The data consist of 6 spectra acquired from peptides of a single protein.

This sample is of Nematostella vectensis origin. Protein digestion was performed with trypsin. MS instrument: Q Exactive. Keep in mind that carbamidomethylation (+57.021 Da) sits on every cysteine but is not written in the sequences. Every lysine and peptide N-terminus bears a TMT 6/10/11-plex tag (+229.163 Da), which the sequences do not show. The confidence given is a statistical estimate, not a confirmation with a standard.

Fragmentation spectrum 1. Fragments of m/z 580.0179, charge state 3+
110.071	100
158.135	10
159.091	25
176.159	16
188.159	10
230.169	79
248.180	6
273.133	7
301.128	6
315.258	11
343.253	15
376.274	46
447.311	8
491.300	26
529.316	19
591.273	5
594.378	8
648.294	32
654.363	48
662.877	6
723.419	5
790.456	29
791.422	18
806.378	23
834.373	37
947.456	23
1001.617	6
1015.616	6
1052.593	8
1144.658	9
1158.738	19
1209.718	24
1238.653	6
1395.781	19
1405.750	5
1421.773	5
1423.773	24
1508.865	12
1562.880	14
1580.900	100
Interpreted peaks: [(376.274, "y1 +K"), (447.311, "y2 +A"), (594.378, "y3 +F"), (723.419, "y4 +E"), (1209.718, "y6 +KE"), (662.877, "y7^2+ +D"), (1395.781, "y8 +A"), (343.253, "b1 +I"), (529.316, "b3 +AD"), (1015.616, "b5 +KE"), (1144.658, "b6 +E"), (654.363, "y7-NH3^2+"), (315.258, "a1"), (230.169, "intact tag")]
Call: IADKEEFAK [0.99]

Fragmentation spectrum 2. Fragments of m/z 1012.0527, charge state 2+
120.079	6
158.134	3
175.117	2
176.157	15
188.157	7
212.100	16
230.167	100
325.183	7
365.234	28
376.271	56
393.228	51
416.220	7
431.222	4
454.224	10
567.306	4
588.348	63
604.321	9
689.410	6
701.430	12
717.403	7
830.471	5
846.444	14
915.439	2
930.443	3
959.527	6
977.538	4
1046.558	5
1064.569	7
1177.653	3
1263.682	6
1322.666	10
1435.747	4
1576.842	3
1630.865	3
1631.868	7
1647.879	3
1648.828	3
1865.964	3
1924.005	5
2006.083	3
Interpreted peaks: [(376.271, "y1 +K"), (588.348, "y3 +PD"), (701.430, "y4 +I"), (830.471, "y5 +E"), (977.538, "y6 +F"), (1064.569, "y7 +S"), (1177.653, "y8 +L"), (1630.865, "y12"), (393.228, "b1 +Y"), (604.321, "b3 +PN"), (717.403, "b4 +I"), (846.444, "b5 +E"), (959.527, "b6 +L"), (1046.558, "b7 +S"), (1322.666, "b9 +FE"), (1435.747, "b10 +I"), (365.234, "a1"), (689.410, "a4"), (212.100, "int. PN"), (325.183, "int. PNI"), (454.224, "int. PNIE"), (567.306, "int. PNIEL"), (120.079, "immonium F"), (230.167, "intact tag")]
Call: YPNIELSFEIPDK [0.99]

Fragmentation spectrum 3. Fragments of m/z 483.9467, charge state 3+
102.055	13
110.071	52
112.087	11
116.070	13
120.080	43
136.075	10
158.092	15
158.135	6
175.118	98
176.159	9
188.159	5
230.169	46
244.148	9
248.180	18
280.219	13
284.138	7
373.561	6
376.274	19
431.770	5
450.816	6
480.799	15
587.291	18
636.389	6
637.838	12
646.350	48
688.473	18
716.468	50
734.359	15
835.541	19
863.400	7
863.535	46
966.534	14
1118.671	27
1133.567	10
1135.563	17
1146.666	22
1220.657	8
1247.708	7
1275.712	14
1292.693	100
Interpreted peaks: [(175.118, "y1 +R"), (587.291, "y4 +PWE"), (734.359, "y5 +F"), (863.400, "y6 +E"), (716.468, "b2 +KE"), (863.535, "b3 +F"), (480.799, "b4^2+ +P"), (1146.666, "b5 +W"), (1275.712, "b6 +E"), (158.092, "y1-NH3"), (688.473, "a2"), (835.541, "a3"), (1118.671, "a5"), (1247.708, "a6"), (284.138, "int. PW"), (102.055, "immonium E"), (112.087, "immonium R-NH3"), (120.080, "immonium F"), (230.169, "intact tag")]
Call: KEFPWER [0.99]

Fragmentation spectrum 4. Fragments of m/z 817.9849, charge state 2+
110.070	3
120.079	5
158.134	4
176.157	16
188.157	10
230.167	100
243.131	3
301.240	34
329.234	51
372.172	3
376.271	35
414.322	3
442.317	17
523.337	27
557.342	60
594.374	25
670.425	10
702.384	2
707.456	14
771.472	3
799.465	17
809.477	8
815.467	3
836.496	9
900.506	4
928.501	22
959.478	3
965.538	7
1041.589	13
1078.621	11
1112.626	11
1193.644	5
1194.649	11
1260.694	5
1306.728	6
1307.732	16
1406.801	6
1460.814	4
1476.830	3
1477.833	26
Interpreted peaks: [(376.271, "y1 +K"), (523.337, "y2 +F"), (594.374, "y3 +A"), (707.456, "y4 +L"), (836.496, "y5 +E"), (965.538, "y6 +E"), (1078.621, "y7 +L"), (1193.644, "y8 +D"), (1306.728, "y9 +L"), (329.234, "b1 +V"), (442.317, "b2 +L"), (557.342, "b3 +D"), (670.425, "b4 +L"), (799.465, "b5 +E"), (928.501, "b6 +E"), (1041.589, "b7 +L"), (1112.626, "b8 +A"), (301.240, "a1"), (414.322, "a2"), (771.472, "a5"), (900.506, "a6"), (243.131, "int. LE"), (372.172, "int. LEE"), (120.079, "immonium F"), (230.167, "intact tag")]
Call: VLDLEELAFK [0.99]

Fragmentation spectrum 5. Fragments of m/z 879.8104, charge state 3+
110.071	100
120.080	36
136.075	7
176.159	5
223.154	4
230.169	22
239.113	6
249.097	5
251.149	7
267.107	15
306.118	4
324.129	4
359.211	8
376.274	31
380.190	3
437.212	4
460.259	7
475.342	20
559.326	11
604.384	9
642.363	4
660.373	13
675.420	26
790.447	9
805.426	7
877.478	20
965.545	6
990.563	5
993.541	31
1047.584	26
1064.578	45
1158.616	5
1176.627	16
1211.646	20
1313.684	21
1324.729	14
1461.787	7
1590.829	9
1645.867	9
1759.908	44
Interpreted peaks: [(376.274, "y1 +K"), (475.342, "y2 +V"), (604.384, "y3 +E"), (675.420, "y4 +A"), (790.447, "y5 +D"), (877.478, "y6 +S"), (990.563, "y7 +L"), (1047.584, "y8 +G"), (1176.627, "y9 +E"), (1313.684, "y10 +H"), (359.211, "b1 +E"), (460.259, "b2 +T"), (559.326, "b3 +V"), (660.373, "b4 +T"), (993.541, "b7 +YGI"), (1064.578, "b8 +A"), (1211.646, "b9 +F"), (1324.729, "b10 +L"), (1461.787, "b11 +H"), (1590.829, "b12 +E"), (1158.616, "y9-H2O"), (642.363, "b4-H2O"), (805.426, "b5-H2O"), (965.545, "a7"), (223.154, "int. LH-CO"), (239.113, "int. HE-CO"), (249.097, "int. HE-H2O"), (251.149, "int. LH"), (267.107, "int. HE"), (306.118, "int. HEG-H2O"), (324.129, "int. HEG"), (380.190, "int. LHE"), (437.212, "int. LHEG"), (110.071, "immonium H"), (120.080, "immonium F"), (136.075, "immonium Y"), (230.169, "intact tag")]
Call: ETVTYGIAFLHEGLSDAEVK [0.99]

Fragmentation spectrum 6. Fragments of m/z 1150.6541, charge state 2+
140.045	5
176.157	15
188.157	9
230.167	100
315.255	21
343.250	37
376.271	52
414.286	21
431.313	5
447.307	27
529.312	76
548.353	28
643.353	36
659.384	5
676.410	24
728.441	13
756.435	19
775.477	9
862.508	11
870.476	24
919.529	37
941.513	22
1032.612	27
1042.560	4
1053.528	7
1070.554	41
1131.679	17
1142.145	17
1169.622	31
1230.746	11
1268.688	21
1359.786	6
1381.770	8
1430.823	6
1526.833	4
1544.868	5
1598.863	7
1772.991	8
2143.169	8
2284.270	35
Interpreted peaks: [(376.271, "y1 +K"), (447.307, "y2 +A"), (548.353, "y3 +T"), (676.410, "y4 +Q"), (775.477, "y5 +V"), (862.508, "y6 +S"), (919.529, "y7 +G"), (1032.612, "y8 +L"), (1131.679, "y9 +V"), (1230.746, "y10 +V"), (1359.786, "y11 +E"), (1430.823, "y12 +A"), (1544.868, "y13 +N"), (343.250, "b1 +L"), (414.286, "b2 +A"), (529.312, "b3 +D"), (643.353, "b4 +N"), (756.435, "b5 +L"), (870.476, "b6 +N"), (941.513, "b7 +A"), (1070.554, "b8 +E"), (1169.622, "b9 +V"), (1268.688, "b10 +V"), (1381.770, "b11 +L"), (659.384, "y4-NH3"), (1053.528, "b8-NH3"), (315.255, "a1"), (728.441, "a5"), (1042.560, "a8"), (1142.145, "precursor-NH3^2+"), (230.167, "intact tag")]
Call: LADNLNAEVVLGSVQTAK [0.99]

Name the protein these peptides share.
U5 small nuclear ribonucleoprotein 200 kDa helicase (NEMVEDRAFT_v1g158557, A7RH22).